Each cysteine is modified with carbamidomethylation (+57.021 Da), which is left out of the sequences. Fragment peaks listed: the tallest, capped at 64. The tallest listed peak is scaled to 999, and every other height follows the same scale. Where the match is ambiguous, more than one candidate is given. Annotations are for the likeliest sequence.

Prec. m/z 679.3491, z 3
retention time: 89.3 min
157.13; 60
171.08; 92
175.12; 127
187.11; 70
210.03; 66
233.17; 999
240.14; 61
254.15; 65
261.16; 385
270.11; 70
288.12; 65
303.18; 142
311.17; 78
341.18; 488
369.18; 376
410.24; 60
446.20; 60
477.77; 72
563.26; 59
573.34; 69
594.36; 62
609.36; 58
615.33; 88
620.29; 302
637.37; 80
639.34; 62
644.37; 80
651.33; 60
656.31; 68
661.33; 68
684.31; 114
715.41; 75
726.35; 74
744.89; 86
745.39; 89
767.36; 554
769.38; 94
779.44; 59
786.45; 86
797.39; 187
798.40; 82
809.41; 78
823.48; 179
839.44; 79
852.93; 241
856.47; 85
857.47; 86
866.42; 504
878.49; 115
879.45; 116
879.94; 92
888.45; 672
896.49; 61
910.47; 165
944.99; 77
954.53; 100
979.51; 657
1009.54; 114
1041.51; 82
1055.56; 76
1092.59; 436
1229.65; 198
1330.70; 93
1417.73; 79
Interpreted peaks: 175.12 y1; 303.18 y2; 563.26 y4; 620.29 y5; 767.36 y6; 866.42 y7; 979.51 y8; 1092.59 y9; 1229.65 y10; 615.33 y10(2+); 1330.70 y11; 1417.73 y12; 744.89 y13(2+); 809.41 y14(2+); 852.93 y15(2+); 888.45 y16(2+); 944.99 y17(2+); 261.16 b2; 233.17 a2; 270.11 internal ASE-H2O; 288.12 internal ASE; 745.39 y13(2+) isotope
Sequence: FLASEASTHLLVFGMEQR 0.99
Modified residues: none | Molecular formula: C91H142N24O27S | Error: +2.8 ppm | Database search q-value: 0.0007 | From protein: Left-right determination factor 2 (LEFTY2, O00292) | Protein positions: 89-106 | Taxon: Homo sapiens | Precursor neutral mass: 2035.025 Da | Order not shown by the fragments: M15-E16

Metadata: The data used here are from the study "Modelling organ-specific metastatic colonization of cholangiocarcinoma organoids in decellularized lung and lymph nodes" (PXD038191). Taxonomy: Homo sapiens. Sample conditions: material: decellularized lung tissue. Protease for the digest: trypsin. Measured on Orbitrap Fusion Lumos (HCD).